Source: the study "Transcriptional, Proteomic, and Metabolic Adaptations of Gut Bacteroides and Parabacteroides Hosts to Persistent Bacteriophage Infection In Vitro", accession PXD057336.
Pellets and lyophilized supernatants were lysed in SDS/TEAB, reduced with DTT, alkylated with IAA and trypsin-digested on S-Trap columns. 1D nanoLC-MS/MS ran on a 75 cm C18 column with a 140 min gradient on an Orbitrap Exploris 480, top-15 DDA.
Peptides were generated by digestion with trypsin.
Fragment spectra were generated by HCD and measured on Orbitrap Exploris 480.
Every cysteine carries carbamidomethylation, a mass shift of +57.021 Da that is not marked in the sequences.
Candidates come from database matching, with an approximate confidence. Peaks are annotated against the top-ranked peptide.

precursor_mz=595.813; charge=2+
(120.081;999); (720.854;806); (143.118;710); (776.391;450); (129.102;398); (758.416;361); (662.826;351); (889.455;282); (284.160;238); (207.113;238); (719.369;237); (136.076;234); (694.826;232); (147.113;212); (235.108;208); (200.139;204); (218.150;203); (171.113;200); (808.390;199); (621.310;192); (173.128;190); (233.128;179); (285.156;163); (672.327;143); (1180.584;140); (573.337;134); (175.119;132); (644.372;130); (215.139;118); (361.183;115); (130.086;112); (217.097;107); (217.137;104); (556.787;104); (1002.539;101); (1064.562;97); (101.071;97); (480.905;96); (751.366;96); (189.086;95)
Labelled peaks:
175.119	y1
361.183	y3
573.337	y5
644.372	y6
758.416	y7
889.455	y8
1002.539	y9
189.086	b2
284.160	b3-H2O
Matches: {"STLMNALVGER": "99%"}
Modified residues: none | Formula: C49H87N15O17S | Theoretical neutral mass: 1189.6125 Da | Share of listed intensity explained: 17% | Cleavages seen: 7 of 10 | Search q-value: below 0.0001 | Measured neutral mass: 1189.611 Da | Residues whose order the peaks leave open: S1-T2, L7-V8, G9-E10